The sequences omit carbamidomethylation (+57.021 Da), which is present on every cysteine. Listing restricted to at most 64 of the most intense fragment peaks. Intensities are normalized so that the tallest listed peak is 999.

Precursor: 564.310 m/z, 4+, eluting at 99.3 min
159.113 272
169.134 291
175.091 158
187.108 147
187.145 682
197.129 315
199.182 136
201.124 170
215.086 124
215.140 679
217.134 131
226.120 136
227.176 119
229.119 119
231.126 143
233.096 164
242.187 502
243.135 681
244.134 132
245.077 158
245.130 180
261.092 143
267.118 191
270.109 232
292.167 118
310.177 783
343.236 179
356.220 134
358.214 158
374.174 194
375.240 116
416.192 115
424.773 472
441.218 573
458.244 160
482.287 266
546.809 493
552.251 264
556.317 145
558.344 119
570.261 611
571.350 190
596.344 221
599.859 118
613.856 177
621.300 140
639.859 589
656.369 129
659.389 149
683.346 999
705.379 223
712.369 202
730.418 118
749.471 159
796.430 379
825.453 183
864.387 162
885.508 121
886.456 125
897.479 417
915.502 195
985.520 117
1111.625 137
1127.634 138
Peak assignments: 310.177 y2 +YK | 441.218 y3 +M | 570.261 y4 +E | 683.346 y5 +L | 796.430 y6 +L | 897.479 y7 +T | 242.187 b2 +LK | 343.236 b3 +T | 571.350 b5 +ID | 885.508 b8 +GKE | 1127.634 b10 +IE | 613.856 b11²⁺ +V | 292.167 y2-H2O | 552.251 y4-H2O | 356.220 internal LLE | 374.174 internal LEM
Possible sequences:
  LKTIDGKEIEVMTLLEMYK | 99%
PTMs: none
Chemical formula: C101H172N22O31S2
Calculated monoisotopic mass: 2253.2000 Da
Matched intensity: 35%
Protein match: Nitrite oxidoreductase subunit A (narG, Q1PZD8)
Species: Kuenenia stuttgartiensis
Precursor neutral mass: 2253.211 Da

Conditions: The study covers Candidatus Kuenenia stuttgartensis and Candidatus Brocadia sapporoensis. Recorded for this sample: material: enrichment culture biomass. The protease used was trypsin. The measurements used Q Exactive as the mass spectrometer and HCD for fragmentation.